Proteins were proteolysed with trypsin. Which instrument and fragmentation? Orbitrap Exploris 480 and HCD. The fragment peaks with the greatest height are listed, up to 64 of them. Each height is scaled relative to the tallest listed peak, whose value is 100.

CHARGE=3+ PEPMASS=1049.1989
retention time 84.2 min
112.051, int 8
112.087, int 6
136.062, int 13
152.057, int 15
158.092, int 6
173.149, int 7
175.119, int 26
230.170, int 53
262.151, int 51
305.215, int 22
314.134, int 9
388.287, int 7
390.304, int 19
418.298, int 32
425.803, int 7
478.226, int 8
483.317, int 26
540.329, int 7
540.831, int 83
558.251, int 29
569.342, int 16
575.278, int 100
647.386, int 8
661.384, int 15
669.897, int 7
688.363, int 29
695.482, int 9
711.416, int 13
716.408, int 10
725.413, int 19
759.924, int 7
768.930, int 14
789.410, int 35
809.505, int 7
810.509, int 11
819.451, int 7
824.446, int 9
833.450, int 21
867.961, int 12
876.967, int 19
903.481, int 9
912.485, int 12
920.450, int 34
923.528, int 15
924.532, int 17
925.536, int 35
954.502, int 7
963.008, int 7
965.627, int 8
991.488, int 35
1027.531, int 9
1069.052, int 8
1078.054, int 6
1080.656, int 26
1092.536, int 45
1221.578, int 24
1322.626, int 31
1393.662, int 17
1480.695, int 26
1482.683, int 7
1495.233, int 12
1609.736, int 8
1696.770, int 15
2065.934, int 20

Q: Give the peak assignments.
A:
immonium R-NH3 112.09
y1-NH3 158.09
y1 175.12
y2 262.15
whole tag 305.22
internal PSE 314.13
a1 390.30
b1 418.30
b2++ 425.80
y4 478.23
b3++ 483.32
b4++ 540.83
y5-NH3 558.25
b5++ 569.34
y5 575.28
b7++ 661.38
y6 688.36
b8-H2O++ 716.41
b8++ 725.41
b9-H2O++ 759.92
b9++ 768.93
y7 789.41
b10-H2O++ 824.45
b10++ 833.45
b11-H2O++ 867.96
b11++ 876.97
b12-H2O++ 903.48
b12++ 912.49
y8 920.45
b13-NH3++ 954.50
b13++ 963.01
b3 965.63
y9 991.49
b14++ 1027.53
b15-H2O++ 1069.05
b15++ 1078.05
b4 1080.66
y10 1092.54
y11 1221.58
y12 1322.63
y13 1393.66
y14 1480.70
y15 1609.74
y16 1696.77
y20 2065.93

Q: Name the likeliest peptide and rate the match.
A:
  (tmtpro)-IK(tmtpro)DDGPSQSESATETAMTLPSESR: 0.99

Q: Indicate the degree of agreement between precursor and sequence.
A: That is an error of +0.2 ppm, since the calculated m/z is 1049.1987.

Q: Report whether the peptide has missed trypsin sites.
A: Yes: after K2 (1 in all).